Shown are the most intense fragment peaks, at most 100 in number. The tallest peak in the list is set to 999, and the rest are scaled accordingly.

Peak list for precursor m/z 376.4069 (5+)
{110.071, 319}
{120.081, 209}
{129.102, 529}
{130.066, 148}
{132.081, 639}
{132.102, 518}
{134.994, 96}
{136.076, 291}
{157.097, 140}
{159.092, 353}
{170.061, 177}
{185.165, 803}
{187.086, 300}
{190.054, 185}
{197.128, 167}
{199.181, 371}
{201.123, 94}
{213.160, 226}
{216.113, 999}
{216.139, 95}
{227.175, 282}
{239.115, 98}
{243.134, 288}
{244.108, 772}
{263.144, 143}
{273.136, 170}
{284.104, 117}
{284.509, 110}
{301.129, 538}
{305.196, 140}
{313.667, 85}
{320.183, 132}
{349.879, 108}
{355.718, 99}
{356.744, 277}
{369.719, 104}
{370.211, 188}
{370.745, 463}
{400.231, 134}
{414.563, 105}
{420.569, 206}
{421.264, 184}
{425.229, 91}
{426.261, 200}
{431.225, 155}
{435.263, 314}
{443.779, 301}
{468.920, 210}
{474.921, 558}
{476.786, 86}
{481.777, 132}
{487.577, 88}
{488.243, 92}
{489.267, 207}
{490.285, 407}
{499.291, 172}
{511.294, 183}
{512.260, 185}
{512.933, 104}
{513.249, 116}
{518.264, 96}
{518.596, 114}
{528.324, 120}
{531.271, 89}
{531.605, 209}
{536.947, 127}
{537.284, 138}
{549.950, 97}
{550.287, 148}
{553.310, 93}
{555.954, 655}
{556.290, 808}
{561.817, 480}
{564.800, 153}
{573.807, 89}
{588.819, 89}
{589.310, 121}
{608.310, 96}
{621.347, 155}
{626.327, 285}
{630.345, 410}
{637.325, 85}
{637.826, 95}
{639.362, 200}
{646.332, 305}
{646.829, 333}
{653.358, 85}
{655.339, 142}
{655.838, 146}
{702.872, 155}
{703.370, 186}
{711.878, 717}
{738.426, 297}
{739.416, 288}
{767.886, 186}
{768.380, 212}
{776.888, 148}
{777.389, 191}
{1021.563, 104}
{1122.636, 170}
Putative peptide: IVGWYHTGPKLHKNDI
Probability correct: 0.99
Lower-ranked matches: n/a
Mods: none; Calculated monoisotopic mass: 1876.9948 Da; Mass error: +1.8 ppm; Intensity explained: 37%; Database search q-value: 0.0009; Protein match: 26S proteasome non-ATPase regulatory subunit 7 (PSMD7, P51665); Position in protein: 91-106; Organism: Homo sapiens
Marked peaks: immonium H = 110.071; y1 = 132.102; immonium Y = 136.076; immonium W = 159.092; a2 = 185.165; b2 = 213.160; y5²⁺ = 313.667; y6²⁺ = 370.211; y11³⁺ = 420.569; y12³⁺ = 474.921; y4 = 489.267; y9²⁺ = 511.294; y13³⁺ = 536.947; y13³⁺ isotope = 537.284; y10-NH3²⁺ = 553.310; y14³⁺ = 555.954; y14³⁺ isotope = 556.290; y10²⁺ = 561.817; y5-H2O = 608.310; y11-H2O²⁺ = 621.347; y5 = 626.327; y11²⁺ = 630.345; y12-H2O²⁺ = 702.872; y12-NH3²⁺ = 703.370; y12²⁺ = 711.878; y6 = 739.416; y10 = 1122.636

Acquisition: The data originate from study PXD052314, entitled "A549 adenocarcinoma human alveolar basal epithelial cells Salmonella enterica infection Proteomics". Organisms in this study: Escherichia coli and Homo sapiens. A549 cells infected with Salmonella enterica; MAPP proteasome-peptide isolation, proteasome pull-down and whole-cell extract; trypsin digestion for shotgun; label-free LC-MS/MS on Orbitrap Exploris 480. Experimental condition: strain: A549; material: cells. Peptides analyzed as is, no protease digest. Instrument: Orbitrap Exploris 480, HCD.